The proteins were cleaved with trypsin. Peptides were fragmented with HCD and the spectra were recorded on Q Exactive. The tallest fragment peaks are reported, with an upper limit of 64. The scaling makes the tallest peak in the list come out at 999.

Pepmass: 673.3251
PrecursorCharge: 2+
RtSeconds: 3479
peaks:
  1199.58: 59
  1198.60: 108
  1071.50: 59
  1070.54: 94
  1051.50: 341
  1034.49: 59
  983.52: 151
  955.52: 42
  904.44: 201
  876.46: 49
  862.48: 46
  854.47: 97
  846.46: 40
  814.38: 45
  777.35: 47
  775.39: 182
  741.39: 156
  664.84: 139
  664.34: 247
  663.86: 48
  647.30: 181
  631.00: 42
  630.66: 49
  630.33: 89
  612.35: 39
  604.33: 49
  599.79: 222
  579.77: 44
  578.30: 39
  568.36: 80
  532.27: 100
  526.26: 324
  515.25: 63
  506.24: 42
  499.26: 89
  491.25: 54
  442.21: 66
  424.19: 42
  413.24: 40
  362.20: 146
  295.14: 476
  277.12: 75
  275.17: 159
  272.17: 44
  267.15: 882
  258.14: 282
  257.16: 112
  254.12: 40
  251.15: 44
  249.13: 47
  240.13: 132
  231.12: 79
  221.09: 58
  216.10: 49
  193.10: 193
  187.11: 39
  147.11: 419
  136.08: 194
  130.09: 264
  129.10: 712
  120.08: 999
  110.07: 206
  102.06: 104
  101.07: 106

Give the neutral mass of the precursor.
That works out to 1344.636 Da: (m/z − 1.00728) × 2.

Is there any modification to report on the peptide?
Negative.

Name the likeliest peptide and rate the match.
FFFEKDQEQK
Probability correct: 99%

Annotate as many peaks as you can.
147.11 y1 | 275.17 y2 | 532.27 y4 | 647.30 y5 | 775.39 y6 | 904.44 y7 | 1051.50 y8 | 526.26 y8++ | 599.79 y9++ | 295.14 b2 | 442.21 b3 | 814.38 b6 | 129.10 y1-H2O | 130.09 y1-NH3 | 257.16 y2-H2O | 258.14 y2-NH3 | 515.25 y4-NH3 | 267.15 a2 | 249.13 int FE-CO | 277.12 int FE | 424.19 int FFE | 101.07 immonium Q | 102.06 immonium E | 120.08 immonium F